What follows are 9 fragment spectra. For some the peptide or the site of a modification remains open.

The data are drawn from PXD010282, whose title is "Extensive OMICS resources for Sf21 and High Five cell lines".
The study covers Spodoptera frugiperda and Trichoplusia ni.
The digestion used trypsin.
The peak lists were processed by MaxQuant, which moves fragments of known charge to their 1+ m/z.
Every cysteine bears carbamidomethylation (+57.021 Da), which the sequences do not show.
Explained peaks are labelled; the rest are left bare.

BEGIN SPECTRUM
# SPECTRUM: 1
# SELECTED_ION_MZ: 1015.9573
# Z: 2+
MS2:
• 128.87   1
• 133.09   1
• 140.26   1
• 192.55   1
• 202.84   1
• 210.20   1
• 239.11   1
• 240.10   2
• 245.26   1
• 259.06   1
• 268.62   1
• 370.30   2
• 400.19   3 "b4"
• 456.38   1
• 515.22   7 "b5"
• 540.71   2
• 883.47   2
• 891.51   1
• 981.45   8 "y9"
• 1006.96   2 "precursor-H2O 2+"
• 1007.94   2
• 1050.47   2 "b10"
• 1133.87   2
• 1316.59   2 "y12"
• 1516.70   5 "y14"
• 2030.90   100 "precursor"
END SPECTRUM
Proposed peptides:
- GRADDSIYGDIGEYSAGER (60%)

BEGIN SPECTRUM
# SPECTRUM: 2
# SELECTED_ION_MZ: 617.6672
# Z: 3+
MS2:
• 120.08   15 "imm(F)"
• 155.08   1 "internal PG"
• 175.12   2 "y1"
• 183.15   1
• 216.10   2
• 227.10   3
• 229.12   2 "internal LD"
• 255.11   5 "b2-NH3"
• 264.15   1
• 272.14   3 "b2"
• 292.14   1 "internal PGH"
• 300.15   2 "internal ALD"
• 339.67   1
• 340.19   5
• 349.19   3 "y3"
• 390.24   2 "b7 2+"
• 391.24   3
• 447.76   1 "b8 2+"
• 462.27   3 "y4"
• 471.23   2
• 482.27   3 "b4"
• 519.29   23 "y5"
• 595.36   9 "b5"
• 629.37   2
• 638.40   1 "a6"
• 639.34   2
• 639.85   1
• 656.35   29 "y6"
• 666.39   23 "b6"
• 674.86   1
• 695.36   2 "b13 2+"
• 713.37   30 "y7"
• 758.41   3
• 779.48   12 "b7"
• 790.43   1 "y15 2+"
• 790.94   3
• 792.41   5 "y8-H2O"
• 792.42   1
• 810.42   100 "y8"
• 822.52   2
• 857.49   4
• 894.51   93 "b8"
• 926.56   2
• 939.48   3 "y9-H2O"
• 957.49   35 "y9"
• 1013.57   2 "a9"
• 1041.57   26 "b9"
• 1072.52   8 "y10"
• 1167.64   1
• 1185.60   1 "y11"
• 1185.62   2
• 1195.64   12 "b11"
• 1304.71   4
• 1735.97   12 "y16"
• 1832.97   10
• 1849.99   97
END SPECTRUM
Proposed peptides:
- DRPILALDFPGHGLSSR (99%)
Mods: none
Theoretical neutral mass: 1849.9799 Da
From protein: Serine hydrolase-like protein (LOC113504604, A0A7E5WRL1)

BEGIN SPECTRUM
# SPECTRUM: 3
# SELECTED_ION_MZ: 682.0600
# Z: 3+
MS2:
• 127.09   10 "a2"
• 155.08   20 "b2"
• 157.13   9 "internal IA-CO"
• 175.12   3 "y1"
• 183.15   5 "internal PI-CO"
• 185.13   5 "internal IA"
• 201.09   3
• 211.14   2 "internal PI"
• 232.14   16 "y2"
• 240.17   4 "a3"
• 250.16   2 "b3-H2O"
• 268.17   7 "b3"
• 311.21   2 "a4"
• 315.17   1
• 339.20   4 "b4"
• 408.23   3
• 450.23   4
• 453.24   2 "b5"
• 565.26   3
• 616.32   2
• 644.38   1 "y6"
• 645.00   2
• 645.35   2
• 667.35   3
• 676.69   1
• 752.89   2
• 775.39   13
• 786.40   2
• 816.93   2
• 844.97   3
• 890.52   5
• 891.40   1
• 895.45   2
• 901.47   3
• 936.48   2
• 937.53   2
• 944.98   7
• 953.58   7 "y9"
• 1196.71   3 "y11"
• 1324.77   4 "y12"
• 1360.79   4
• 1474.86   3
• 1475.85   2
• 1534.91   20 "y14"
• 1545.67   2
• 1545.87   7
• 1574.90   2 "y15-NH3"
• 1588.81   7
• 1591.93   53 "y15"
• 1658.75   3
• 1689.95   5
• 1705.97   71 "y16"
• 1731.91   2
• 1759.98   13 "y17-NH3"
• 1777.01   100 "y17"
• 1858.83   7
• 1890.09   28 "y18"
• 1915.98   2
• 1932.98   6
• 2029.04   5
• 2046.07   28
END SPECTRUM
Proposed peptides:
- GPIANGPLQSRPLVALLDGR (99%)
Mods: none
Theoretical neutral mass: 2043.1589 Da

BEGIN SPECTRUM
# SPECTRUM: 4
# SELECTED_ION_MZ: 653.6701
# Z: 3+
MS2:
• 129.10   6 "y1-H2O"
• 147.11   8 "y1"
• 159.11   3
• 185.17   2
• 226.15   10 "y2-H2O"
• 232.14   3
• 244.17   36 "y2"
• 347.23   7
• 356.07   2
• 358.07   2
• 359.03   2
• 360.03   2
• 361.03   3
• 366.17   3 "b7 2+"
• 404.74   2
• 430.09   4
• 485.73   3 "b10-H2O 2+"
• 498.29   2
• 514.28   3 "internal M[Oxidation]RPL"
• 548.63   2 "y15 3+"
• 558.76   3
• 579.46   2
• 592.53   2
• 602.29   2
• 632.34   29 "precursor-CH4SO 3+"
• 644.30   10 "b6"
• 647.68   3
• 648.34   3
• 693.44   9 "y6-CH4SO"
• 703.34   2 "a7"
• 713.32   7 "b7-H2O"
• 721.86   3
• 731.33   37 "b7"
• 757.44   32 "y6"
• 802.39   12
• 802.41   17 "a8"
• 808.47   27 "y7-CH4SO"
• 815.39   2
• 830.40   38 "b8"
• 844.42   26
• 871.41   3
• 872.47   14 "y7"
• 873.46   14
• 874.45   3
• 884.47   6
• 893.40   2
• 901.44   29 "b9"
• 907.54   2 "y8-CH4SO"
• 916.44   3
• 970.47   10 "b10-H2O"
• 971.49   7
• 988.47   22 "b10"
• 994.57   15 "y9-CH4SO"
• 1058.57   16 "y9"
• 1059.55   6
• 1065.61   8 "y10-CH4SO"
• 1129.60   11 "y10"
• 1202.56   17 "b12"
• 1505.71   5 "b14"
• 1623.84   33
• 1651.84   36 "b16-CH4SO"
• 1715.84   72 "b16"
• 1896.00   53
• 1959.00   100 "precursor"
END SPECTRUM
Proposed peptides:
- VTDRGDSVASVDM[Oxidation]RPLPK (99%)
Mods: oxidation on M13
Theoretical neutral mass: 1957.9891 Da
From protein: non-specific serine/threonine protein kinase (LOC113492740, A0A7E5VD04)

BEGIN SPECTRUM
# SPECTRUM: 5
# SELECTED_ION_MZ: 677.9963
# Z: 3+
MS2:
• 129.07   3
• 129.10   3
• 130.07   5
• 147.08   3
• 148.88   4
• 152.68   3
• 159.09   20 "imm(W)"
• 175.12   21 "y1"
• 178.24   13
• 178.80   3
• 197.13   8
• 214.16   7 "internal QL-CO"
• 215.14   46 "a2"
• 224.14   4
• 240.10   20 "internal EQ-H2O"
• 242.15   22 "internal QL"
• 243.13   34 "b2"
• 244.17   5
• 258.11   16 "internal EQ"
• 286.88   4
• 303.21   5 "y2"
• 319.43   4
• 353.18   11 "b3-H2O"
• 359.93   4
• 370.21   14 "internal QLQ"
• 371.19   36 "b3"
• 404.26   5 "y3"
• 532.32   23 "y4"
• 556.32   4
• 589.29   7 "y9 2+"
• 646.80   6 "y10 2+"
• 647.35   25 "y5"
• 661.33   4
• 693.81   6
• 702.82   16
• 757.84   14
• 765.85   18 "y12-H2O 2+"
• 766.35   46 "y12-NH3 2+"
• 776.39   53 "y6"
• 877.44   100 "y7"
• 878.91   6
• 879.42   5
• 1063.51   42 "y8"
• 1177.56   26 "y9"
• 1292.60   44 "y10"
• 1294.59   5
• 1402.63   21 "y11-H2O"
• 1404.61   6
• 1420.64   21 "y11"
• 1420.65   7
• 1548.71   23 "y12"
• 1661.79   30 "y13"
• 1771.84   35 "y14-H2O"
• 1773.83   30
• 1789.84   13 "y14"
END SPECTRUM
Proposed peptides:
- IEQLQQDNWTEDQTKR (99%)
Mods: none
Theoretical neutral mass: 2030.9657 Da
From protein: Uncharacterized protein LOC113498285 (LOC113498285, A0A7E5W162)

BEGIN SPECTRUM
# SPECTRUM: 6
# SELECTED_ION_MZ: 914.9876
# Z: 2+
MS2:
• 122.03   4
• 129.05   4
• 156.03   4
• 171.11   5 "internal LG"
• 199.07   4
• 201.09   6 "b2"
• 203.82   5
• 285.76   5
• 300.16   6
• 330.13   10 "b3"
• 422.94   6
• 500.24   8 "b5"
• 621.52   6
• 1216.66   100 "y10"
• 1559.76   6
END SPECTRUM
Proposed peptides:
- AEELGIPIINEDQFLK (90%)
Mods: none
Theoretical neutral mass: 1827.9618 Da
From protein: Replication factor C subunit 1 (LOC113492940, A0A7E5VDX1)

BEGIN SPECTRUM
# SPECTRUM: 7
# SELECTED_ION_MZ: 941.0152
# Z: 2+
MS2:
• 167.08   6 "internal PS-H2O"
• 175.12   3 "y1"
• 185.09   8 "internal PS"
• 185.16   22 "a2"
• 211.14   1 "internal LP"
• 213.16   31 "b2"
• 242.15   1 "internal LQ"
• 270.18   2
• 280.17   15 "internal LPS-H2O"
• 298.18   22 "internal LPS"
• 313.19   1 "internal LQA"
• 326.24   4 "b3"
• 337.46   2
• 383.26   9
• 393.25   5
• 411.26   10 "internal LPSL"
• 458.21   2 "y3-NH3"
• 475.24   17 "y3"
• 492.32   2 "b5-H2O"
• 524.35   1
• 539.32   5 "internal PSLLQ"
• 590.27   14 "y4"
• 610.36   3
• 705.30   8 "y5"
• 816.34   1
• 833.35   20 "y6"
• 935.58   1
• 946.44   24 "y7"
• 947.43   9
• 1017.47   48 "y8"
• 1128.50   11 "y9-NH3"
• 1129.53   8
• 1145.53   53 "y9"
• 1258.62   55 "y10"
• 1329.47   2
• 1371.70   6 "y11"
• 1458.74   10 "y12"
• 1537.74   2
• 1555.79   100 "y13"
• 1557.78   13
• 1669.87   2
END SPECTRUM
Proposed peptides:
- LVLPSLLQALQDDNWR (99%)
Mods: none
Theoretical neutral mass: 1880.0156 Da

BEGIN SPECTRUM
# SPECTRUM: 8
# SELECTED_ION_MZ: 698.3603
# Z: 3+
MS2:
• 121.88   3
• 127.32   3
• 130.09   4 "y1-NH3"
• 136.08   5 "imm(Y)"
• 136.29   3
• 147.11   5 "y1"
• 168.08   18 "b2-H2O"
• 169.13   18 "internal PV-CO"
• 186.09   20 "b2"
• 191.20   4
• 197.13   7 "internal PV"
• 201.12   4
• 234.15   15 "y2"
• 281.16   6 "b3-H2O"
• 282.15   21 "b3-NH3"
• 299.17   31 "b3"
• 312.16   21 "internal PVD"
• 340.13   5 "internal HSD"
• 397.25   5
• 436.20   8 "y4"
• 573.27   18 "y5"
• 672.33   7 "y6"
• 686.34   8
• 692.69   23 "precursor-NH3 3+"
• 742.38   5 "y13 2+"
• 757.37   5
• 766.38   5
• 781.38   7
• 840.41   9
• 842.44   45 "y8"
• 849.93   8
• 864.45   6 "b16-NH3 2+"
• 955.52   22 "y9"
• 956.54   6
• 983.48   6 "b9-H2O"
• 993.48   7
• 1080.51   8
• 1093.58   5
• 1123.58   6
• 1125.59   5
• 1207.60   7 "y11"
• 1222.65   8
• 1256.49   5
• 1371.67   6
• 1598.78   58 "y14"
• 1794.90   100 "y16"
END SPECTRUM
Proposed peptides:
- QGLPVDIYDHLGLVHSDSK (99%)
Mods: none
Theoretical neutral mass: 2092.0589 Da
From protein: Bifunctional lysine-specific demethylase and histidyl-hydroxylase (LOC113505739, A0A7E5WU31)

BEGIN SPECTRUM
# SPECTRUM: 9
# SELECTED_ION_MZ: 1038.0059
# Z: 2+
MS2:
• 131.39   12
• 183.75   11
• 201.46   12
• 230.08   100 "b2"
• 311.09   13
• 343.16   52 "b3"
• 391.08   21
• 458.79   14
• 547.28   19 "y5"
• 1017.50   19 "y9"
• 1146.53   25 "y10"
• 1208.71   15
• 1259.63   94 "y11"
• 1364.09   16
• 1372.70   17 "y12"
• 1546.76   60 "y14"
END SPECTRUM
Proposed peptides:
- DNLWSSILEEVQNQGNTK (90%)
Mods: none
Theoretical neutral mass: 2073.9967 Da